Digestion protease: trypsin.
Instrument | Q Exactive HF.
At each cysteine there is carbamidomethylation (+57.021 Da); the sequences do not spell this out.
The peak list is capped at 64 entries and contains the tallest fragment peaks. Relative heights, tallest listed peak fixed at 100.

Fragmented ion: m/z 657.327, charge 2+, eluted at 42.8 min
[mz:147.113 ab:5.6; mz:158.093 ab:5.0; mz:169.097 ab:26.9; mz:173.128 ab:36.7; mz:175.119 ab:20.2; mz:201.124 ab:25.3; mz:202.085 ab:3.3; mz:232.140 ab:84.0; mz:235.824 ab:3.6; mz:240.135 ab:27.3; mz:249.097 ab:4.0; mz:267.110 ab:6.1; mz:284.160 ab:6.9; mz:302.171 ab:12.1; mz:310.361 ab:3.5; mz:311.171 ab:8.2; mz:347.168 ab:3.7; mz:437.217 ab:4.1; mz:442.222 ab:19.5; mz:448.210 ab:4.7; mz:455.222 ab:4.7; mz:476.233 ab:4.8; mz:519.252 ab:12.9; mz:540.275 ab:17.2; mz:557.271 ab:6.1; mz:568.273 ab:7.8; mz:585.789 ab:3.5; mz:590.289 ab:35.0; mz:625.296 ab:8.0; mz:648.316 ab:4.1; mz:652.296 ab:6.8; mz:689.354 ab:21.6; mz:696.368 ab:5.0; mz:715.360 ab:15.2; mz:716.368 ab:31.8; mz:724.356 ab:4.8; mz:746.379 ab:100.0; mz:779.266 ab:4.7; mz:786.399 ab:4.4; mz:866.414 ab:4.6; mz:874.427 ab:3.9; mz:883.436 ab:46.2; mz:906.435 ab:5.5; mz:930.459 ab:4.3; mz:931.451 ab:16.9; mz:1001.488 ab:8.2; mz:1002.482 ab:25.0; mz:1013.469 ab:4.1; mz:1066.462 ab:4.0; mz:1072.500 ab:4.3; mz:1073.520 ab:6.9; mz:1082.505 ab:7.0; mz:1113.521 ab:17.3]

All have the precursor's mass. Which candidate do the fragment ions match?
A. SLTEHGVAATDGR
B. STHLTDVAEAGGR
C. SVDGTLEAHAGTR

Select A (SLTEHGVAATDGR). How many b and y ions match? 18 for A, 4 for B and 1 for C.

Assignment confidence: confident, 99%
Interpreted peaks: y1 (175.119), y2 (232.140), y3 (347.168), y4 (448.210), y5 (519.252), y6 (590.289), y7 (689.354), y8 (746.379), y9 (883.436), y9++ (442.222), y11 (1113.521), y11++ (557.271), b2 (201.124), b3 (302.171), b5 (568.273), b6 (625.296), b7 (724.356), b11 (1082.505), y1-NH3 (158.093), y9-NH3 (866.414), b3-H2O (284.160), a2 (173.128), a5 (540.275), a7 (696.368), p-H2O++ (648.316), internal-EH-H2O (249.097), internal-EH (267.110)